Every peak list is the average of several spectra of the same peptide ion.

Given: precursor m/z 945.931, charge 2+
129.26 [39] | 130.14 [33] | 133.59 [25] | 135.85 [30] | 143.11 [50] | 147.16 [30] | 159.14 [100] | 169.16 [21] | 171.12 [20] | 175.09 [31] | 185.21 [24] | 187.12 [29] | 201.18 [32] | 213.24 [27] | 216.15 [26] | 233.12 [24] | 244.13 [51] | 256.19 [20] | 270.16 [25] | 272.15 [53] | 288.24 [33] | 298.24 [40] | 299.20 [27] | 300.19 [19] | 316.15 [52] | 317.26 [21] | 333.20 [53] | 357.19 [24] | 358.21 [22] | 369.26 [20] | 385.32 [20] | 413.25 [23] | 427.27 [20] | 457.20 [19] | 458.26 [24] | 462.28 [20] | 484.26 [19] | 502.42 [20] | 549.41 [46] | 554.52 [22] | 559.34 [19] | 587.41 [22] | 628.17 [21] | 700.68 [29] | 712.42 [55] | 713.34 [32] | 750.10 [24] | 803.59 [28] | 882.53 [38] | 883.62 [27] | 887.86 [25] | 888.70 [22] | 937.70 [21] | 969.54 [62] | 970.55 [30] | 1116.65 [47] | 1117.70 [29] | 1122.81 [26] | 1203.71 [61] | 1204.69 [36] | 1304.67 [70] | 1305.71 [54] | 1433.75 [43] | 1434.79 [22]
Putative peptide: AAEWETSFSGIYSEWK
Confidence: 99%
Also possible: none
Chemical formula: C88H119N19O28; Intensity explained: 54%; Backbone bonds with an ion: 13 of 15; Stretches of unproven order: G10-I11
Peak labels: y1 (147.16); y2 (333.20); y3 (462.28); y4 (549.41); y5 (712.42); y7 (882.53); y8 (969.54); y9 (1116.65); y10 (1203.71); y11 (1304.67); y12 (1433.75); b2 (143.11); b3 (272.15); b4 (458.26); b5 (587.41); y1-H2O (129.26); a3 (244.13); a5 (559.34); imm. W (159.14); y5 isotope (713.34); y7 isotope (883.62); y8 isotope (970.55); y9 isotope (1117.70); y10 isotope (1204.69); y11 isotope (1305.71); y12 isotope (1434.79)

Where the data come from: Sample source (organism): Zea mays. Fragmentation mode: HCD. Fragment m/z values are accurate only to about 0.5.